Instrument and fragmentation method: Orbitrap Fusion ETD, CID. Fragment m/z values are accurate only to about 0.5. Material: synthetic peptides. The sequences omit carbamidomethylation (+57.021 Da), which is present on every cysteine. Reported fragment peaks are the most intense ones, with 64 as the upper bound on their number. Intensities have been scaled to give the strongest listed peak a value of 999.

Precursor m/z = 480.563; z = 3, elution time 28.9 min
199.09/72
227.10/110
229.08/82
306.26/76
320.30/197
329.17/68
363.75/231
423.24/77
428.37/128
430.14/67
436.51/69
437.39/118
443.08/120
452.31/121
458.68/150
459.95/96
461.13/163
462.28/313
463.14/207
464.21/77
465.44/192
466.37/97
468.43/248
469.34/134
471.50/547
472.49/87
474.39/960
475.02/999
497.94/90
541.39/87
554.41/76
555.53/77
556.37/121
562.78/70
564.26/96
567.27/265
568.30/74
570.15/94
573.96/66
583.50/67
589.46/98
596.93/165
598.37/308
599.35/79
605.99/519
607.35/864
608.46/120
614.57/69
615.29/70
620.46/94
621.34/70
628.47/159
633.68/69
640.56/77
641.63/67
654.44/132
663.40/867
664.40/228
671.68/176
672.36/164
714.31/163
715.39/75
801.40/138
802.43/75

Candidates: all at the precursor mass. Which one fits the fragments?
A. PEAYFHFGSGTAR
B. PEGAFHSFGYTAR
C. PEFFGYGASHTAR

Final answer: B, PEGAFHSFGYTAR. Totals of matched b and y ions: 7 for A, 12 for B and 5 for C.

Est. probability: 0.99
Marked peaks:
- 567.27: y5
- 714.31: y6
- 801.40: y7
- 607.35: y11(2+)
- 671.68: y12(2+)
- 227.10: b2
- 320.30: b6(2+)
- 363.75: b7(2+)
- 437.39: b8(2+)
- 229.08: y2-17
- 329.17: y3-18
- 428.37: b8-18(2+)
- 199.09: a2
- 568.30: y5 13C
- 715.39: y6 13C
- 802.43: y7 13C